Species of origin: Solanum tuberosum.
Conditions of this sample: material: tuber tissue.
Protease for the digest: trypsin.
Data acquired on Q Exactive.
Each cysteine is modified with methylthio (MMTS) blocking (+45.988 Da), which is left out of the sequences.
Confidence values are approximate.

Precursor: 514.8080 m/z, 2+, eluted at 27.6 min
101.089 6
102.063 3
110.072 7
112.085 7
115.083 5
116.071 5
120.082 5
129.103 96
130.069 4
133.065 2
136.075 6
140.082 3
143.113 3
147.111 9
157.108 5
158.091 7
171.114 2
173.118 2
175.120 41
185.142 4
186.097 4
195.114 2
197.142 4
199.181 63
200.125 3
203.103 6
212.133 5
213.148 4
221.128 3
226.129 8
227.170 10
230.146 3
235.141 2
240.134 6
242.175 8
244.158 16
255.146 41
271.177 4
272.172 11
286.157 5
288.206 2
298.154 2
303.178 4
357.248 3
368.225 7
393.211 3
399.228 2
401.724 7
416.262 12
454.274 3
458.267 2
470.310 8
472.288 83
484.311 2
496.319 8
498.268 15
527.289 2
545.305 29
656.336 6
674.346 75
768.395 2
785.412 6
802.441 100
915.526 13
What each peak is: 175.120: y1, 303.178: y2, 416.262: y3, 545.305: y4, 674.346: y5, 802.441: y6, 401.724: y6++, 915.526: y7, 458.267: y7++, 484.311: b4, 157.108: y1-H2O, 158.091: y1-NH3, 527.289: y4-H2O, 656.336: y5-H2O, 785.412: y6-NH3, 393.211: y6-NH3++, 199.181: a2, 112.085: imm. R-NH3
Peptide candidates:
#1 IIKEELQR (confident)
Molecular formula: C45H81N13O14 | Monoisotopic mass: 1027.6026 Da | Precursor error: -1.1 ppm | Cleavages seen: 7 of 7 | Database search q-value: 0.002 | From protein: 26S protease regulatory subunit 6A homolog (LOC102580368, M1CAU1) | Taxon: Solanum tuberosum